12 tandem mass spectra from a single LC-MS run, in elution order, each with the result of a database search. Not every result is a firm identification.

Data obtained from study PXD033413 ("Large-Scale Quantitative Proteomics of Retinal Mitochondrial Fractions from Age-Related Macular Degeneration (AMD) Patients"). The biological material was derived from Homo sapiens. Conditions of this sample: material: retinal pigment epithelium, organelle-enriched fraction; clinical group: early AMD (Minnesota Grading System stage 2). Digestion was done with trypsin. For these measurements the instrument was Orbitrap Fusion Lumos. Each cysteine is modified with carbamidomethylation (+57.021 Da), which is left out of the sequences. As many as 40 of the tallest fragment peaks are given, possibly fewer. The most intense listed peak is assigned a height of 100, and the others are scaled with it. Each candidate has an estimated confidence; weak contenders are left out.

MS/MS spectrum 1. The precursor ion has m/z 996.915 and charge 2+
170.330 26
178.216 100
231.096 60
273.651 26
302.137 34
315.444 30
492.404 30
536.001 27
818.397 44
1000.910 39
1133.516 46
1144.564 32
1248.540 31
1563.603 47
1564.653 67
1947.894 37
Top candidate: TEAQGEEDDAEGQDQDKK
P(correct): 90%
Identified fragments:
* 818.397 = y7+
* 1133.516 = y10+ +DAE
* 1248.540 = y11+ +D
* 231.096 = b2+ +TE
* 302.137 = b3+ +A

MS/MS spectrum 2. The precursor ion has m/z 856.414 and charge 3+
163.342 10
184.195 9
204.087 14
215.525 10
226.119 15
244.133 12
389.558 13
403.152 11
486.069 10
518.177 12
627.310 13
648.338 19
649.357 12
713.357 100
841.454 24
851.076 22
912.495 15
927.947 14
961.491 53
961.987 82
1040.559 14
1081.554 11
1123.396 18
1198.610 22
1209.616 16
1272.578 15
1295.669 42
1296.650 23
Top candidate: SEGEDKPQSEGKPASQAKPESQPR
P(correct): 90%
Identified fragments:
* 244.133 = y4++
* 713.357 = y6+ +PE
* 841.454 = y7+ +K
* 912.495 = y8+ +A
* 1040.559 = y9+ +Q
* 1198.610 = y11+ +AS
* 1295.669 = y12+ +P
* 648.338 = y12++
* 961.491 = y18++
* 403.152 = b4+
* 518.177 = b5+ +D
* 1272.578 = b12+
* 927.947 = b18++
* 226.119 = int. PQ
* 627.310 = int. PQSEGK
* 961.987 = y18++ isotope

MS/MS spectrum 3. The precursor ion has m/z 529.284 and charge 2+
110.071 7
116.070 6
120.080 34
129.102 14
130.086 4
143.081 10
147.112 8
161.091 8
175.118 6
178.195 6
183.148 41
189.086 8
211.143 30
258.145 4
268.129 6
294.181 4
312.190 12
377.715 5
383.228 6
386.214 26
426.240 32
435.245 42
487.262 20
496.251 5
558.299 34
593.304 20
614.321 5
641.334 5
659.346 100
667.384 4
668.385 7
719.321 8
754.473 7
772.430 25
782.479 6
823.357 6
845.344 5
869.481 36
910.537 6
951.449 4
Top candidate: STPLTATPGGR
P(correct): 99%
Identified fragments:
* 175.118 = y1+ +R
* 386.214 = y4+ +PGG
* 487.262 = y5+ +T
* 558.299 = y6+ +A
* 659.346 = y7+ +T
* 772.430 = y8+ +L
* 869.481 = y9+ +P
* 435.245 = y9++
* 189.086 = b2+ +ST
* 641.334 = y7-H2O+
* 377.715 = y8-H2O++
* 426.240 = y9-H2O++
* 268.129 = b3-H2O+
* 161.091 = a2+
* 258.145 = a3+
* 183.148 = int. PL-CO
* 211.143 = int. PL
* 294.181 = int. TPL-H2O
* 312.190 = int. TPL
* 383.228 = int. PLTA
Likely co-fragmented peptide: FGEYHKDDPSSFR/3 at m/z 528.91, with y4+ 496.251, y5+ 593.304, y7+ 823.357, y8+ 951.449

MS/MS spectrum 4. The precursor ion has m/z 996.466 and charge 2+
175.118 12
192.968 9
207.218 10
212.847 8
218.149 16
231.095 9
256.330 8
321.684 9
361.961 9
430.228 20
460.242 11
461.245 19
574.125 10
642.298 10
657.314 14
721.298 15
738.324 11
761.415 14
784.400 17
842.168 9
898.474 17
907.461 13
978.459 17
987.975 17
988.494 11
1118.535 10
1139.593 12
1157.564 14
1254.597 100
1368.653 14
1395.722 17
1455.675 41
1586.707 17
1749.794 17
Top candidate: KNYMSNPSYNYEIVNR
P(correct): 99%
Identified fragments:
* 175.118 = y1+ +R
* 907.461 = y7+
* 1157.564 = y9+ +SY
* 1254.597 = y10+ +P
* 1368.653 = y11+ +N
* 1455.675 = y12+ +S
* 1586.707 = y13+ +M
* 1749.794 = y14+ +Y
* 738.324 = b6+
* 721.298 = b6-NH3+

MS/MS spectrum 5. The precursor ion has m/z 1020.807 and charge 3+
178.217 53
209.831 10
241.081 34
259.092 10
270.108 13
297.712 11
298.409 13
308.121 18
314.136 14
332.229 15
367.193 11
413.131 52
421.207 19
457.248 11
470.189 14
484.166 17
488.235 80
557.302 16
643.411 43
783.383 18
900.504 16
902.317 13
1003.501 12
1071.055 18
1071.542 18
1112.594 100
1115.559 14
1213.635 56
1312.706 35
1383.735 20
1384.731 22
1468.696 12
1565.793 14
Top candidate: EEGDASEDSPLSSASSQAVTPDEQPTLGKK
P(correct): 90%
Identified fragments:
* 332.229 = y3+ +GKK
* 643.411 = y6+ +PTL
* 900.504 = y8+ +EQ
* 1112.594 = y10+ +PD
* 1213.635 = y11+ +T
* 1312.706 = y12+ +V
* 1383.735 = y13+ +A
* 1071.055 = y21++
* 259.092 = b2+ +EE
* 241.081 = b2-H2O+
* 413.131 = b4-H2O+
* 484.166 = b5-H2O+
* 314.136 = int. TPD
* 470.189 = int. PDEQ
* 1384.731 = y13+ isotope

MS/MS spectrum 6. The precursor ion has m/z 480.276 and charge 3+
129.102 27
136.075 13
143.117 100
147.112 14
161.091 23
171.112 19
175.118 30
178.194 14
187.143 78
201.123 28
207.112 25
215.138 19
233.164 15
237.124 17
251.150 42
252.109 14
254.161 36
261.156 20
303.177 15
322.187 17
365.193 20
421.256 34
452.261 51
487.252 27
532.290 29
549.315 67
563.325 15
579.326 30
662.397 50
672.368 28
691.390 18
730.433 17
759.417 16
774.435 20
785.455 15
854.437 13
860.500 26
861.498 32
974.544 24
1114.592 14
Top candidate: GVSRVTLFTHPPK
P(correct): 90%
Identified fragments:
* 147.112 = y1+ +K
* 171.112 = y3++ +PP
* 579.326 = y5+ +TH
* 691.390 = y12++
* 860.500 = b8+
* 129.102 = a2+

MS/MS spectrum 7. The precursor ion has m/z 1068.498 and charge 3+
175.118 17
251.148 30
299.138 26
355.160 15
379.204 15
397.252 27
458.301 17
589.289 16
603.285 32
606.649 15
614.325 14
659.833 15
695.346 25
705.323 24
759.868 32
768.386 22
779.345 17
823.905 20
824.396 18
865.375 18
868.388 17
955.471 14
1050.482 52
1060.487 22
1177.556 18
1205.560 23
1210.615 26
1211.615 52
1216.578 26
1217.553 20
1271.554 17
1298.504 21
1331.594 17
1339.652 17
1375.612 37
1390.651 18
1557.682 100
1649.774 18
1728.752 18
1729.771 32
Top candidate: YYQHLYSIHLAEQPEDCTMQLADHIK
P(correct): 90%
Identified fragments:
* 397.252 = y3+ +HIK
* 1216.578 = y10+
* 1331.594 = y11+ +D
* 1557.682 = y13+ +PE
* 779.345 = y13++
* 705.323 = b5+
* 868.388 = b6+ +Y
* 1205.560 = b9+ +SIH
* 603.285 = b9++
* 659.833 = b10++ +L
* 695.346 = b11++ +A
* 759.868 = b12++ +E
* 823.905 = b13++ +Q
* 1050.482 = b8-H2O+
* 299.138 = a2+
* 251.148 = int. HL
* 355.160 = int. EQP
* 379.204 = int. QHL

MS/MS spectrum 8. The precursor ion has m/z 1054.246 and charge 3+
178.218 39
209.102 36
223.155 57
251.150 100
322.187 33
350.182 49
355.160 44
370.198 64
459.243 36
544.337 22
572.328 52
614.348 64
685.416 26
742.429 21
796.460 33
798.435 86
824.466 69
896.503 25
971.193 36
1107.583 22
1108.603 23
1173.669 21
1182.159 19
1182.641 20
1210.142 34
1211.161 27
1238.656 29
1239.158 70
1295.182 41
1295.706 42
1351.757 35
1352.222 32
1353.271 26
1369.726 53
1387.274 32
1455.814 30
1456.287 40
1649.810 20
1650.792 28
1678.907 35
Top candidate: HLHAILGPMLLNRPLDGVTNSLPSPEQLK
P(correct): 90%
Identified fragments:
* 614.348 = y5+
* 798.435 = y7+ +PS
* 1369.726 = y13+
* 1210.142 = y22++
* 1238.656 = y23++ +G
* 1295.182 = y24++ +L
* 1351.757 = y25++ +I
* 1387.274 = y26++ +A
* 1455.814 = y27++ +H
* 251.150 = b2+ +HL
* 459.243 = b4+ +HA
* 572.328 = b5+ +I
* 685.416 = b6+ +L
* 742.429 = b7+ +G
* 896.503 = b16++
* 1182.159 = b22++
* 1295.706 = y12-NH3+
* 370.198 = b3-H2O+
* 223.155 = a2+
* 544.337 = a5+
* 209.102 = int. HA
* 322.187 = int. LHA
* 355.160 = int. PEQ
* 1239.158 = y23++ isotope

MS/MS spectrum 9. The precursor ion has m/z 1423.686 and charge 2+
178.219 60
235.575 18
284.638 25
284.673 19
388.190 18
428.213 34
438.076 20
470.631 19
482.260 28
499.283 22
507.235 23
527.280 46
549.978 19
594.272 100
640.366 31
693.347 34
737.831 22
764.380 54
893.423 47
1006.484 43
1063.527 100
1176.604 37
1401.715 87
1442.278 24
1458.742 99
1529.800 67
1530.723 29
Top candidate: VGEAGLLSVDCSEAGPGALGLEAVSDSGTK
P(correct): 90%
Identified fragments:
* 507.235 = y5+
* 594.272 = y6+ +S
* 693.347 = y7+ +V
* 764.380 = y8+ +A
* 893.423 = y9+ +E
* 1063.527 = y11+ +GL
* 1176.604 = y12+ +L
* 1401.715 = y15+ +PGA
* 1458.742 = y16+ +G
* 1529.800 = y17+ +A
* 527.280 = b6+
* 640.366 = b7+ +L

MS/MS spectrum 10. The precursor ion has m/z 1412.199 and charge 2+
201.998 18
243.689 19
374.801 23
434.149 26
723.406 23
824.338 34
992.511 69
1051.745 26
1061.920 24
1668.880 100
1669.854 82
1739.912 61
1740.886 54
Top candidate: VQCCLYFIAPSGHGLKPLDIEFMK
P(correct): 60%
Identified fragments:
* 992.511 = y8+
* 1668.880 = y15+
* 1739.912 = y16+ +A
* 824.338 = b6+

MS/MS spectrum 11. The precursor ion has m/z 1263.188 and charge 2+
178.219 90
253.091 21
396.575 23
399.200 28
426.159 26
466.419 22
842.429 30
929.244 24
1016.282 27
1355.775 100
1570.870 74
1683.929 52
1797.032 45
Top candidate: EGQELTALLNTPHIQALLLAHDK
P(correct): 60%
Identified fragments:
* 399.200 = y3+ +HDK
* 1355.775 = y12+
* 1570.870 = y14+ +NT
* 1683.929 = y15+ +L
* 1797.032 = y16+ +L
* 842.429 = b8+
* 426.159 = b4-H2O+
* 253.091 = int. HD

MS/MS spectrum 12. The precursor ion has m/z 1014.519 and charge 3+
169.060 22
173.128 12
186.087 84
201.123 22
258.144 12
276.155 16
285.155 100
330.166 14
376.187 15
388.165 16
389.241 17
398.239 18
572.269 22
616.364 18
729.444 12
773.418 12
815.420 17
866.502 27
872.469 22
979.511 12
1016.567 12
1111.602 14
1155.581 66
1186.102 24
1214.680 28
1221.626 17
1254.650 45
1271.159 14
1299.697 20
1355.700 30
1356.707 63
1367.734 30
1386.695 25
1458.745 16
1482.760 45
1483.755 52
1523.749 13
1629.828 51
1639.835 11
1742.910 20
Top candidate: LNCLVAPTLFLEFHGSQQALEEQLQR
P(correct): 60%
Identified fragments:
* 1386.695 = y12+
* 1523.749 = y13+ +H
* 1186.102 = y20++
* 1221.626 = y21++ +A
* 1271.159 = y22++ +V
* 388.165 = b3+ +LNC
* 1111.602 = b10-H2O+